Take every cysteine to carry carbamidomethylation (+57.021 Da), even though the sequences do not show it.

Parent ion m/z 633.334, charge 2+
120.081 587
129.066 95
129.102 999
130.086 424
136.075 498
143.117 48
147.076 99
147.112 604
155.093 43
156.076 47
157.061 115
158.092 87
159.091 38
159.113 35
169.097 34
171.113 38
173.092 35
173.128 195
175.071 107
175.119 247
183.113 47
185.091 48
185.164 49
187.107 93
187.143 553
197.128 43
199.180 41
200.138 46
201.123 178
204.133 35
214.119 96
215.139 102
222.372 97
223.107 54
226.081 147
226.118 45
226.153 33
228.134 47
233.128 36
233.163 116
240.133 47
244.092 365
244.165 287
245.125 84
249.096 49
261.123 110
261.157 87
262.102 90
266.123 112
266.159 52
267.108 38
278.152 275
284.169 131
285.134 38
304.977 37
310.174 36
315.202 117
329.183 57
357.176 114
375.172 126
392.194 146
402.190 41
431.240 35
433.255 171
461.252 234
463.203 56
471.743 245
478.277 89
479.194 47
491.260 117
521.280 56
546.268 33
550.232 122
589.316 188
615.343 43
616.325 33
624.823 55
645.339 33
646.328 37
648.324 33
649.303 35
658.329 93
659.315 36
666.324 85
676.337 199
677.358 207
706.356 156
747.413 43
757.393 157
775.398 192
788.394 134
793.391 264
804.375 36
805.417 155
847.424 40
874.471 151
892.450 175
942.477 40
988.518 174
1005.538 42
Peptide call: [-17.0265]-QLVHQSVVNMK
Reliability: confident, 99%
Modifications: cyclisation to pyroglutamate on the N-terminus
Calculated mass: 1264.6598 Da
Share of listed intensity explained: 43%
Bonds covered: 9 of 10
Source protein: Cyclin-dependent kinase 12 (Cdk12, Q14AX6)
Species: Mus musculus
Ions assigned: 129.102 is y1-H2O | 147.112 is y1 | 130.086 is y1-NH3 | 278.152 is y2 | 471.743 is y8^2 | 461.252 is b4 | 677.358 is y6 | 676.337 is b6 | 775.398 is b7 | 589.316 is b5 | 988.518 is b9 | 433.255 is a4 | 757.393 is b7-H2O | 805.417 is y7 | 874.471 is b8 | 392.194 is y3 | 788.394 is y7-NH3 | 375.172 is y3-NH3 | 491.260 is y4 | 261.123 is y2-NH3 | 658.329 is b6-H2O | 478.277 is int(LVHQ) | 521.280 is y9^2 | 624.823 is precursor-NH3^2 | 747.413 is a7 | 197.128 is a2 | 942.477 is y8 | 659.315 is b6-NH3
Looks chimeric with: SSSLVSPYMAPK, charge 2, m/z 633.82; its peaks: 175.071 is b2 | 244.165 is y2 | 262.102 is b3 | 315.202 is y3 | 706.356 is y6 | 793.391 is y7 | 892.450 is y8 | 1005.538 is y9

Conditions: Species: Mus musculus. Experimental condition: material: male germ cells; fraction: fraction 4. The digestion used trypsin. The measurements used Q Exactive HF as the mass spectrometer and HCD for fragmentation.